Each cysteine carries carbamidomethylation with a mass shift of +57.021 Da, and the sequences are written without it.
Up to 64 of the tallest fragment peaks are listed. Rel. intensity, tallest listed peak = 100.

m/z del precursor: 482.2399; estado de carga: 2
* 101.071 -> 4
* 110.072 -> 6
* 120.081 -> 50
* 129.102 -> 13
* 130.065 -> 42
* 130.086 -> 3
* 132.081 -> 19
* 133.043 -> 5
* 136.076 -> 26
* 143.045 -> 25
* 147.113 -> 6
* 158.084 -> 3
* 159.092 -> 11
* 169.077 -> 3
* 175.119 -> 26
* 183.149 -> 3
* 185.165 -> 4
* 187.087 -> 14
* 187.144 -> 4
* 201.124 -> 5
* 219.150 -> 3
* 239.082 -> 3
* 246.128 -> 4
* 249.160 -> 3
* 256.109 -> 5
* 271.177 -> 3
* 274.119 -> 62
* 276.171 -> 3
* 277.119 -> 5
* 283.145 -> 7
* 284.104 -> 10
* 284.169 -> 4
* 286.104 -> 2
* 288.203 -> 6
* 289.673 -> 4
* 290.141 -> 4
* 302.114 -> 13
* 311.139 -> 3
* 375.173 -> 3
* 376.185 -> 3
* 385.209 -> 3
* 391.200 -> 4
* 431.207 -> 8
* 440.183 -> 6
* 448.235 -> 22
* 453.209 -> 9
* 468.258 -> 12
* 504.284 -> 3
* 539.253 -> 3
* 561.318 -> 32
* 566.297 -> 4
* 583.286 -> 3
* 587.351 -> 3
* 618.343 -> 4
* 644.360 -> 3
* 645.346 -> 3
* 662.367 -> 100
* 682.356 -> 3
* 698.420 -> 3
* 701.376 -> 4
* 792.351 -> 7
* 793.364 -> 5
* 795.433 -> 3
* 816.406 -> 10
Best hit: DWTLCLR [very high]
Chemical formula: C42H66N12O12S; Calculated mass: 962.4644 Da; Mass error: +0.9 ppm; Backbone bonds with an ion: 5 of 6; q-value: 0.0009; Species: Bombyx mori; Observed mass: 962.465 Da; Order taken from the database: D1-W2
Fragment ions: imm C(cam) 133.043, imm W 159.092, y1 175.119, y2-NH3 271.177, a2 274.119, b2-H2O 284.104, y2 288.203, b2 302.114, internal TLC 375.173, y3-NH3 431.207, y3 448.235, y4 561.318, y5-H2O 644.360, y5-NH3 645.346, y5 662.367
Probable co-eluting peptide: YFEVILVDPSHK, 3+, precursor 482.93. Ions: y1 147.113, b2 311.139, b3 440.183, y4 468.258, b4 539.253, y5 583.286, y6 682.356, y7 795.433

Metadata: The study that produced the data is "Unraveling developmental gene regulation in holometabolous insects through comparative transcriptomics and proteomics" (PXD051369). organism=Bombyx mori. The sample: material: whole animal; time: pupa, day 3 post-pupation; stage: pupa. Digestion enzyme: trypsin. Acquisition details: instrument Orbitrap Exploris 480, fragmentation HCD.